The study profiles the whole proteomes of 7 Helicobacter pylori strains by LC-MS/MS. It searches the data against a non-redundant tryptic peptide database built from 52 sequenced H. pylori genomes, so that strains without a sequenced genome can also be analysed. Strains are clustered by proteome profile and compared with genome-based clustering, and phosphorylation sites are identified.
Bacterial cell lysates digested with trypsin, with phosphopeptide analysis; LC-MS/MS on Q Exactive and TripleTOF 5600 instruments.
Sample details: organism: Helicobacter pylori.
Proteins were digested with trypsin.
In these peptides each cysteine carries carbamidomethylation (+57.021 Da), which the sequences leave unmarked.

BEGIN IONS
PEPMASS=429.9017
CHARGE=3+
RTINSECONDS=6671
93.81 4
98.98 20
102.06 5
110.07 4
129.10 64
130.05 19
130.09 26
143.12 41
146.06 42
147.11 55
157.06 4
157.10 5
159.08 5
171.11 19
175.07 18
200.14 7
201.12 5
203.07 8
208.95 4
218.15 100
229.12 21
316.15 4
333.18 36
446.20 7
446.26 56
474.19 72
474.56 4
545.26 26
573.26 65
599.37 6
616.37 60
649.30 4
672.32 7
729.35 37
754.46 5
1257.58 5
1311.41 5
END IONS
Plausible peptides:
1. DSDRVVGIIDAK (firm)
Modifications: none
Formula: C54H94N16O20
Theoretical neutral mass: 1286.6830 Da
Bonds covered: 9 of 11
Order not shown by the fragments: D1-S2, D3-R4
Peaks accounted for:
y1-H2O	129.10
y1-NH3	130.09
int(GI-CO)	143.12
y1	147.11
int(VG)	157.10
int(GI)	171.11
a2	175.07
y2-H2O	200.14
y2-NH3	201.12
b2	203.07
y2	218.15
int(ID)	229.12
y3-NH3	316.15
y3	333.18
a4	446.20
y4	446.26
b4	474.19
a5	545.26
b5	573.26
y6	616.37
b7	729.35